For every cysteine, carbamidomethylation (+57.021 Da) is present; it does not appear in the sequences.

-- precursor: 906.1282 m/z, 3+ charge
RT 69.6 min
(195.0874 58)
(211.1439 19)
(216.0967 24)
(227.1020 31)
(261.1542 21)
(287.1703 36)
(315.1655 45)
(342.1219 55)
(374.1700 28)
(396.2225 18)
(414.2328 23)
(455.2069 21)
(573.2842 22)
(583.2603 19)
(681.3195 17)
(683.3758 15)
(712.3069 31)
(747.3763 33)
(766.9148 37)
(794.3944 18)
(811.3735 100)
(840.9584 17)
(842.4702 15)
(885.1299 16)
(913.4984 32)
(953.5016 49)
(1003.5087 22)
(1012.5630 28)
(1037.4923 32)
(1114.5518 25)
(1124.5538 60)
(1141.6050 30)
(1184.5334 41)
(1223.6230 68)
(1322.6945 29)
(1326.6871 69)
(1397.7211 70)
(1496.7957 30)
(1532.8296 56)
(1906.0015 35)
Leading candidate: GHM[Oxidation]IQEVPEFPLVVSDKIQEYNK, secure
Monoisotopic mass: 2715.3578 Da
Mass error: +1.8 ppm
Cleavages seen: 13 of 22
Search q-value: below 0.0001
Protein match: Large ribosomal subunit protein uL4 C-terminal domain-containing protein (100114585, A0A7M7G9F4)
Position in protein: 143-165
Species: Nasonia vitripennis
Observed mass: 2715.363 Da
Stretches of unproven order: G1-H2, P8-F10, P11-L12, S15-K17, Q19-Y21, N22-K23
Peak annotations:
ion	m/z
b7	811.3735
y10	1223.6230
y9	1124.5538
b2	195.0874
y13	1532.8296
b3	342.1219
y16++	953.5016
b10	1184.5334
y13++	766.9148
y16	1906.0015
b13++	747.3763
PE internal	227.1020
b6	712.3069
y11	1322.6945
PEF internal	374.1700
y2	261.1542
b4	455.2069
PL internal	211.1439
b5	583.2603
y6	794.3944
y5	681.3195
PEFPLV internal	683.3758
Probably co-isolated: SAGVVAGQEVAAVVAEEPK, charge 2, m/z 905.98; its peaks: b3 216.0967, b4 315.1655, b5 414.2328, y5 573.2842, y9 913.4984, y10 1012.5630, y11 1141.6050, y13 1326.6871, y14 1397.7211, y15 1496.7957

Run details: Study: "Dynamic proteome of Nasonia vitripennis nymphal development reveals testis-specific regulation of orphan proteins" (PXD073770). The biological source of the sample is Nasonia vitripennis. Protein cleavage by trypsin. Instrument of acquisition: Q Exactive HF.